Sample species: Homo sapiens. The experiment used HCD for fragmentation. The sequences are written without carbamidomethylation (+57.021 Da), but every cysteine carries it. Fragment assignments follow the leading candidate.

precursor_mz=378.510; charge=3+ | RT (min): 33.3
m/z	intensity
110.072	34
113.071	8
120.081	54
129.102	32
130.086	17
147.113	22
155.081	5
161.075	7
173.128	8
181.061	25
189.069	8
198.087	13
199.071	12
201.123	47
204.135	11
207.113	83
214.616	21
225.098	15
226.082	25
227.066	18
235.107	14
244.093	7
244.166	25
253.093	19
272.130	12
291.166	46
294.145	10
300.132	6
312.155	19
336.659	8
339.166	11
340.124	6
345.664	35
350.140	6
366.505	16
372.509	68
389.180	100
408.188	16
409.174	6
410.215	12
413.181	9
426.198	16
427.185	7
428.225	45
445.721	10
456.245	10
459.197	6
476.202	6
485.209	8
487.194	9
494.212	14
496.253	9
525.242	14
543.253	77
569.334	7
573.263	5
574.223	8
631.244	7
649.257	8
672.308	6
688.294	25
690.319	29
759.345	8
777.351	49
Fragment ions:
y_7^2	389.180
internal SF-28	207.113
y_5	543.253
precursor-18^3	372.509
imm F	120.081
y_7	777.351
internal IS	201.123
y_3	291.166
y_4	428.225
y_6^2	345.664
imm H	110.072
y_1-18	129.102
y_6	690.319
b_6-18	688.294
b_2-18	226.082
y_1	147.113
y_4^2	214.616
internal DH	253.093
b_2-17	227.066
y_1-17	130.086
b_4-18	426.198
internal HS	225.098
internal SF	235.107
b_9^2	494.212
y_5-18	525.242
y_4-18	410.215
y_5^2	272.130
b_3-18	339.166
y_2	204.135
y_8^2	445.721
internal SFDH	487.194
b_7-18^2	413.181
internal IS-28	173.128
b_9-18^2	485.209
y_7-18	759.345
y_6-18^2	336.659
b_2	244.093
b_4-17	427.185
internal DHS	340.124
y_6-18	672.308
b_5-18	573.263
Assignment: QDISFDHSGK, 90%
Modifications: none
Monoisotopic mass: 1132.5149 Da
Backbone bonds with an ion: 8 of 9
Protein match: Platelet-activating factor acetylhydrolase IB subunit beta (PAFAH1B1, P43034)
Residues: 154-163
Observed mass: 1132.508 Da
Order taken from the database: Q1-D2